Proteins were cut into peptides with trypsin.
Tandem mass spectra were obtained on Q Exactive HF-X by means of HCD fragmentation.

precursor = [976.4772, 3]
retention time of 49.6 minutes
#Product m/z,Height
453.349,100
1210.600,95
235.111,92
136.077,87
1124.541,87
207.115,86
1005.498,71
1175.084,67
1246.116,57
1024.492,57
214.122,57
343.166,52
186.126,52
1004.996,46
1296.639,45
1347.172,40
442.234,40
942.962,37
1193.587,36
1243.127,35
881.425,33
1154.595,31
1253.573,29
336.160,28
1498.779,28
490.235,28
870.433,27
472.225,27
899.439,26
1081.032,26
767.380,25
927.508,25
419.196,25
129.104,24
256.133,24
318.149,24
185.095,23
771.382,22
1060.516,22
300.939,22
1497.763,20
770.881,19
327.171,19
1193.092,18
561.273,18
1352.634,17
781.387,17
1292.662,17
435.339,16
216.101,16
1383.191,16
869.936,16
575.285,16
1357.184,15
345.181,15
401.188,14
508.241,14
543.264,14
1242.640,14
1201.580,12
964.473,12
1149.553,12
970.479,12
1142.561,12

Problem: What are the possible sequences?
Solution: YATTAATSLYSGPYKVEGWNGTNNSFK - 0.99

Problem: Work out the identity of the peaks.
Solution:
1210.600 y22²⁺
235.111 b2
136.077 Imm-Y
1124.541 y20²⁺
207.115 a2
1175.084 y21²⁺
1246.116 y23²⁺
1024.492 y18²⁺
1296.639 y24²⁺
1347.172 y25²⁺
942.962 y17²⁺
881.425 y8
1253.573 y11
336.160 b3
490.235 b5-H2O
472.225 int(VEGW)
899.439 y16²⁺
1081.032 b20²⁺
767.380 y7
419.196 b4-H2O
129.104 y1-H2O
318.149 b3-H2O
561.273 b6-H2O
1352.634 y12
216.101 int(TN)
345.181 int(ATTA)
508.241 b5
1201.580 y22-H2O²⁺
970.479 parent-H2O³⁺

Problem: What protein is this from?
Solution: Peptide ABC transporter substrate-binding protein (KIJ07_01280, A0ABS7V131, Leuconostoc gelidum), residues 200 to 226 (other genes whose proteins hold it: 2).

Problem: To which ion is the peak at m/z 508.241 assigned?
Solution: The peak at m/z 508.241 is the ion b5, which here means the first 5 residues (YATTA), charge 1+.

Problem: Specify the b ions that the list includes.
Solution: b2, b3, b5 and b20.

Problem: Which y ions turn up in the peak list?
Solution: y7, y8, y11, y12, y16, y17, y18, y20, y21, y22, y23, y24 and y25.